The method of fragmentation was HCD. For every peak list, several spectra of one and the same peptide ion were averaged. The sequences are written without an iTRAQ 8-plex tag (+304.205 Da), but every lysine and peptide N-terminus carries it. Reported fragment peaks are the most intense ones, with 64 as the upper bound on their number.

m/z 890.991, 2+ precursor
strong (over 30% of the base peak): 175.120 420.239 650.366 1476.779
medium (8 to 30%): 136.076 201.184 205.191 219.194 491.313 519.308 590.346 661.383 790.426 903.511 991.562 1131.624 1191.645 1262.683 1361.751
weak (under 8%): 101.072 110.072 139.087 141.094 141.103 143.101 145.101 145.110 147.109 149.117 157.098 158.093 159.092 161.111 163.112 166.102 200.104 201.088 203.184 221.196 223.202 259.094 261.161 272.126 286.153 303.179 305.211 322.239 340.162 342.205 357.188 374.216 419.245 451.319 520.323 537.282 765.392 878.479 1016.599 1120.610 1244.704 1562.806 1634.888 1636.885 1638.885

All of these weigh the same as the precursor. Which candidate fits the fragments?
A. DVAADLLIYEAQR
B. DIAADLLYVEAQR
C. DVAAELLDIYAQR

Best fit: C

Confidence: 0.99
Labelled peaks:
101.07	imm Q
136.08	imm Y
158.09	y(1)-NH3
175.12	y(1)
200.10	int AQ
201.09	int AE
272.13	int AAE
286.15	y(2)-NH3
303.18	y(2)
305.21	cleaved tag
342.21	int LLD
357.19	y(3)-NH3
374.22	y(3)
420.24	b(1)
491.31	a(2)
519.31	b(2)
537.28	y(4)
590.35	b(3)
650.37	y(5)
661.38	b(4)
765.39	y(6)
790.43	b(5)
878.48	y(7)
903.51	b(6)
991.56	y(8)
1016.60	b(7)
1120.61	y(9)
1131.62	b(8)
1191.65	y(10)
1244.70	b(9)
1262.68	y(11)
1361.75	y(12)